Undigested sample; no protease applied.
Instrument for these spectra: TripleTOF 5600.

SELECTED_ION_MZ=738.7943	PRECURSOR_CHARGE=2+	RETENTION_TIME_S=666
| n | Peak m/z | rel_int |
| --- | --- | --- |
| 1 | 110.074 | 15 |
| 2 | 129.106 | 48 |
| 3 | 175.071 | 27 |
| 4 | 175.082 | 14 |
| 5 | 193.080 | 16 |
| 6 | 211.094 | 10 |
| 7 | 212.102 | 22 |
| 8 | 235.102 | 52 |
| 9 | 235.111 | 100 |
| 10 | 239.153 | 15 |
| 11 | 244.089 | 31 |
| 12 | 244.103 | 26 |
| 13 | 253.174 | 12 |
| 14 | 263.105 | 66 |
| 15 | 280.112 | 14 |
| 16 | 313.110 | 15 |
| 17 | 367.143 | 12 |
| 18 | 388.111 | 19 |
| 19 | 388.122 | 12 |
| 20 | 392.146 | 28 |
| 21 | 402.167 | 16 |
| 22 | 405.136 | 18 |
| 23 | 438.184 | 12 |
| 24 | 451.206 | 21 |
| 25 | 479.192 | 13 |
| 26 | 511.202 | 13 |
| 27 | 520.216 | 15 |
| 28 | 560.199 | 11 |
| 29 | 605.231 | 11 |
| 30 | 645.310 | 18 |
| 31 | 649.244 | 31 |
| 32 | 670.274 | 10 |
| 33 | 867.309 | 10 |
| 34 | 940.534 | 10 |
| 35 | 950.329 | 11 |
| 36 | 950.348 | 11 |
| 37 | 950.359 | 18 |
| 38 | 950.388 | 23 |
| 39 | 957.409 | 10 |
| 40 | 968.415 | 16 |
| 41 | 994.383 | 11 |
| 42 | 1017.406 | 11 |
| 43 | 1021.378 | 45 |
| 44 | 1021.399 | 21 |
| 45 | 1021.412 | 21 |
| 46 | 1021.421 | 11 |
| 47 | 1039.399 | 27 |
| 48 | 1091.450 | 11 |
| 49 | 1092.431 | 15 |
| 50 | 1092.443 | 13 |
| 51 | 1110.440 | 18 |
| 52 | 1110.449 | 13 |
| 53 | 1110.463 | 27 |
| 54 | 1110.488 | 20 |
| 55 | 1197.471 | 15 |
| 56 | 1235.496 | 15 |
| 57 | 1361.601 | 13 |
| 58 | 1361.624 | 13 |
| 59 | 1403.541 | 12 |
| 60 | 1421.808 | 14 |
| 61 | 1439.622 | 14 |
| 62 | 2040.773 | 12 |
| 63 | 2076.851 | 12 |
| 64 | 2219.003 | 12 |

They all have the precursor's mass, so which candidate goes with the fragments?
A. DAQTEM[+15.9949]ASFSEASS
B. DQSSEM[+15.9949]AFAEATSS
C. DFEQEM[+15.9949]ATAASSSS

Select C (DFEQEM[+15.9949]ATAASSSS).

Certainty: 0.99
Peak identities: y2-H2O (175.071) | y2 (193.080) | a2 (235.111) | b2 (263.105) | y3 (280.112) | y4 (367.143) | b3 (392.146) | y5 (438.184) | b5 (649.244) | b7 (867.309) | b8-H2O (950.359) | b9-H2O (1021.399) | b9 (1039.399) | b10-H2O (1092.431) | b10 (1110.440) | b11 (1197.471)